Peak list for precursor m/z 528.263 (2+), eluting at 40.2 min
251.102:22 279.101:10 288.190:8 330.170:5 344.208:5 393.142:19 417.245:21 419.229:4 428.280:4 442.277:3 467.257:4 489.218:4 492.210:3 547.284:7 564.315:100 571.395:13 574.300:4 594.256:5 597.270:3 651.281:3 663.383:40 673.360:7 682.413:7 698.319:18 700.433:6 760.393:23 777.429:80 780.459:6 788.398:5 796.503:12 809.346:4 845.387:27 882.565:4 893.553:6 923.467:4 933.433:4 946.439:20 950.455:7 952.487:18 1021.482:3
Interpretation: DYNVFELR 0.99
Chemical formula: C48H70N12O15
Calculated monoisotopic mass: 1054.5084 Da
Explained intensity: 60%
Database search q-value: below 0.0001
Measured neutral mass: 1054.511 Da
Assignments: 251.102 a2+, 279.101 b2+, 393.142 b3+, 417.245 y3+, 492.210 b4+, 547.284 y4-NH3+, 564.315 y4+, 663.383 y5+, 760.393 y6-NH3+, 777.429 y6+, 923.467 y7-NH3+

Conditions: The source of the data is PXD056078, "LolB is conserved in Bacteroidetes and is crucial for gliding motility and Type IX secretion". Source species: Flavobacterium johnsoniae. Digestion: trypsin. Acquisition instrument: timsTOF Pro.